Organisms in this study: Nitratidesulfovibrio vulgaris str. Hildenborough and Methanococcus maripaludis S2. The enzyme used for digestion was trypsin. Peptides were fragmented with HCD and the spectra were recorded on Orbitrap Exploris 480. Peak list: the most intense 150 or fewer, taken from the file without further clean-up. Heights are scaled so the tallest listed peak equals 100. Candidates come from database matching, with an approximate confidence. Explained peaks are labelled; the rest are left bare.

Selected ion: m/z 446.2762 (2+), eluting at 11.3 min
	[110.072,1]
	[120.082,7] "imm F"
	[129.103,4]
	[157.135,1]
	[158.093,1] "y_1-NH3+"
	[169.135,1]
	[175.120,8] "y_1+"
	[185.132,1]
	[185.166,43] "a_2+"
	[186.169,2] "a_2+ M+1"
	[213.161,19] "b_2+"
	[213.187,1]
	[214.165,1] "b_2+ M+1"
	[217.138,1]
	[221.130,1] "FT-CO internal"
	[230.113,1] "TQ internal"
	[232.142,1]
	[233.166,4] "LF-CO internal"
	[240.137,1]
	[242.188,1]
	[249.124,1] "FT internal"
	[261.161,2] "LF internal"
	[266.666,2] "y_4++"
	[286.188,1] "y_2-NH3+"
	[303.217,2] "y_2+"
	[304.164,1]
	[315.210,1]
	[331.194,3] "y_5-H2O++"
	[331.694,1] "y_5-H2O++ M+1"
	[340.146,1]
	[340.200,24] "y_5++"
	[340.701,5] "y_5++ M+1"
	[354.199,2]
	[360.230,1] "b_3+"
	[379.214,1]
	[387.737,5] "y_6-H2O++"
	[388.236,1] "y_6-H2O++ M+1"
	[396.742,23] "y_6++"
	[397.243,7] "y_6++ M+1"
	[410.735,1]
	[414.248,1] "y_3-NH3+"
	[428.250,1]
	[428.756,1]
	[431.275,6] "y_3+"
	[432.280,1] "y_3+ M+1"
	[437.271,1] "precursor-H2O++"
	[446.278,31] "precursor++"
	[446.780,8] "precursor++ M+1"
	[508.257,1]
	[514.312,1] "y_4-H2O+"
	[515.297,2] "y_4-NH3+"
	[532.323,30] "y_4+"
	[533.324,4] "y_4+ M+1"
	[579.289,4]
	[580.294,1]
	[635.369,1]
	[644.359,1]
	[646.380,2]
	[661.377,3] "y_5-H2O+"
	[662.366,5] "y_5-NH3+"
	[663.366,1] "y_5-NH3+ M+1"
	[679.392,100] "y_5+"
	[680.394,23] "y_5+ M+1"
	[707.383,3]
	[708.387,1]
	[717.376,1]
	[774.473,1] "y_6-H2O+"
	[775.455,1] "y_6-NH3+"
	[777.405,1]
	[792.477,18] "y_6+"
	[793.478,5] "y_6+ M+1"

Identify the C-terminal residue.
R, arginine.

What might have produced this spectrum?
1. VLFTQKR - 99%

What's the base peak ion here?
The peak at m/z 679.392 is the ion y_5+, which here means the last 5 residues (FTQKR), charge 1+.

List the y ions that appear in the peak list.
y1, y2, y3, y4, y5 and y6.